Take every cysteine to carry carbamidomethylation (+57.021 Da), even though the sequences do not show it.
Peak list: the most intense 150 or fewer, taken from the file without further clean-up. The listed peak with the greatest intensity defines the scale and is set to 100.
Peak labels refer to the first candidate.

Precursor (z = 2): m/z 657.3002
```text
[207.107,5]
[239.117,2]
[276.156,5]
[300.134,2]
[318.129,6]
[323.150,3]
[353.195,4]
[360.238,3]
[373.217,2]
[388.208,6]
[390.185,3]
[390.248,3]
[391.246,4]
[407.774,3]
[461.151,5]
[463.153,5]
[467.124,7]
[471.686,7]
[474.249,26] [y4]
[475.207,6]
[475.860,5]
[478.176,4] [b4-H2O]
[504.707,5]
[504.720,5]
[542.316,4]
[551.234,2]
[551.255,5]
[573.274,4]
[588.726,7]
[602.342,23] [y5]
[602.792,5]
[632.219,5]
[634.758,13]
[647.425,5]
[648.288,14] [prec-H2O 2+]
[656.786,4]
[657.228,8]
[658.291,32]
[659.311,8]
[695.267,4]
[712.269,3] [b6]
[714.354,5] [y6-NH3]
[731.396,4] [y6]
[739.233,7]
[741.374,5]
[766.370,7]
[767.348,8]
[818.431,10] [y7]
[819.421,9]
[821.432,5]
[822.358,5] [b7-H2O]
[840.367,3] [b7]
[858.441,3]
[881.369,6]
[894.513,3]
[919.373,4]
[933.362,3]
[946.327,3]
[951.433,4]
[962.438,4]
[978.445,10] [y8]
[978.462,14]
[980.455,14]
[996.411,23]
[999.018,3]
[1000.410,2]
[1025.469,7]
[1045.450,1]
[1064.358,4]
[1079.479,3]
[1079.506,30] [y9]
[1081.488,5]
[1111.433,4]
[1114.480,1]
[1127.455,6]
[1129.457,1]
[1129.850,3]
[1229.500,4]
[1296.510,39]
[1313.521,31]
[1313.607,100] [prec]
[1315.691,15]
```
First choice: SFTCSEKPMAR (0.99)
Modified residues: only the fixed ones | Formula: C54H88N16O18S2 | Error: -3.5 ppm | Matched intensity: 35% | Cleavages seen: 6 of 10 | From protein: Rho guanine nucleotide exchange factor 17 (ARHGEF17, Q96PE2) | Residues: 546-556 | Organism: Homo sapiens

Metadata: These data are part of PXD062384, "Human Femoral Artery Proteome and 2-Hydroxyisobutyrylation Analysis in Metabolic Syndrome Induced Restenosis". organism=Homo sapiens. Digestion: trypsin. The mass spectrometer used for acquisition was timsTOF Pro. Charge deconvolution was applied to those fragments whose charge was readable.